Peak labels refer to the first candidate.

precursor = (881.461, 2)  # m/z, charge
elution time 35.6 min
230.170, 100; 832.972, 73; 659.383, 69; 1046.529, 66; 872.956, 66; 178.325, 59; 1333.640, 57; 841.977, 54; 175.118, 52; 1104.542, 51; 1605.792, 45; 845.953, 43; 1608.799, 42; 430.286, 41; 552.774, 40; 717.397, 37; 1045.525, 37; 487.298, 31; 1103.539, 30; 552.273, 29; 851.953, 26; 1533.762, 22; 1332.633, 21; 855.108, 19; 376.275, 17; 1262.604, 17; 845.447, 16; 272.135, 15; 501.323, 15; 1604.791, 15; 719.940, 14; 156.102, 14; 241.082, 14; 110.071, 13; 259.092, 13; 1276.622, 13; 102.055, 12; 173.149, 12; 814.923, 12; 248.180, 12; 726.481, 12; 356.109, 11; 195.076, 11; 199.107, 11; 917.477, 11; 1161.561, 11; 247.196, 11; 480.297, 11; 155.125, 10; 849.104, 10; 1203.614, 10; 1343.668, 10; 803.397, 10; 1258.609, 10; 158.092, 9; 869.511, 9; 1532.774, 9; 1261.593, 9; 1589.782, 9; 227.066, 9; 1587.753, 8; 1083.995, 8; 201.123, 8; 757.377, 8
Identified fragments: y1 at 175.118, y6 at 659.383, y8 at 845.447, y10 at 1045.525, y12 at 1261.593, y13 at 1332.633, b1 at 430.286, b2 at 501.323, b4 at 717.397, b6 at 917.477, b8 at 1103.539, b8 2+ at 552.273, y1-NH3 at 158.092, y2-NH3 at 272.135, y7-NH3 at 757.377, precursor-NH3 2+ at 872.956, immonium E at 102.055, tag ion at 230.170
Match: (+229.16)-K(+72.02)ATDAEADVASLNR
Confidence in the match: possible
Other possibilities: none in contention
Measured neutral mass: 1760.907 Da

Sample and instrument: The material is from Mus musculus. Sample details: strain: C57BL/6J; material: quadriceps muscle; extract: TiO2 phosphopeptide enrichment (acetyl-lysine flow-through); sex: female; mixed groups: young, aged, aged + Corylin, pooled reference. Protein digestion was performed with trypsin. Run on Orbitrap Fusion Lumos.